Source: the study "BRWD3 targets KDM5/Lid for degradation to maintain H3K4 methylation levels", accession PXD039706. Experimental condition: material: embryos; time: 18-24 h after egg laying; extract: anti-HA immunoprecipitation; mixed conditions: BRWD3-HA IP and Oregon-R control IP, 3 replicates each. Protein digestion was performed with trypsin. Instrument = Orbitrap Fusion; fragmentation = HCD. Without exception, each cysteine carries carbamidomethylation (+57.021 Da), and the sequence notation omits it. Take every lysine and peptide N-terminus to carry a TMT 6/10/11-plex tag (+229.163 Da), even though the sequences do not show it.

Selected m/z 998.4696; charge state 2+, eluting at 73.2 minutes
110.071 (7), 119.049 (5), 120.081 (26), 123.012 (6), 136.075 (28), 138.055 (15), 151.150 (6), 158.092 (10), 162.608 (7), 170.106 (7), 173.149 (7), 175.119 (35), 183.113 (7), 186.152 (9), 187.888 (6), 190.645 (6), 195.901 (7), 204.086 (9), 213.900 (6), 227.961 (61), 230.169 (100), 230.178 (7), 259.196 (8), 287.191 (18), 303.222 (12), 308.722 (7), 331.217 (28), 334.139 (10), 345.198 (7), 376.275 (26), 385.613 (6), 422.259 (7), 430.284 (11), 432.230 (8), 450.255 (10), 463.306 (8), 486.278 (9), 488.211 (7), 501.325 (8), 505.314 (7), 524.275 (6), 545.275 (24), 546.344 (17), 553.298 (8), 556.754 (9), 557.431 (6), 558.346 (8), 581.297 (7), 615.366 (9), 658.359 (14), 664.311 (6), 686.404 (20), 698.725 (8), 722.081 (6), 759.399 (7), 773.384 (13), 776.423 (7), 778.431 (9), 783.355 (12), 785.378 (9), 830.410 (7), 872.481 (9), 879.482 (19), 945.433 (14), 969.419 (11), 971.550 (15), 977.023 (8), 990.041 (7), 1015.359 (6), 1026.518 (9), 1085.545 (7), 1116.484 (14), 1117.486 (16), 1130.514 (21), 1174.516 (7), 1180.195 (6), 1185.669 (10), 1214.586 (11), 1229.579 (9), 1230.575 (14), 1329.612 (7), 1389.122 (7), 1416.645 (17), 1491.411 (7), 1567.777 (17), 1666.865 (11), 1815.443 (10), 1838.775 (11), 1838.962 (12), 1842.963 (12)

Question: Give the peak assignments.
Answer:
230.169 → cleaved tag
175.119 → y1
136.075 → imm. Y
120.081 → imm. F
287.191 → b1
1117.486 → b8 isotope
1116.484 → b8
783.355 → b5
969.419 → b7
158.092 → y1-NH3
450.255 → b2
1229.579 → b9
553.298 → a3
259.196 → a1
422.259 → a2
488.211 → y4-NH3
581.297 → b3

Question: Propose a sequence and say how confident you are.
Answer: GYMSDEGFLYVNSER
Estimated probability: 99%
Alternative assignments: none in contention

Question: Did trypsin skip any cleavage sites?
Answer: It has none.

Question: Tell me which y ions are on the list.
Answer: y1.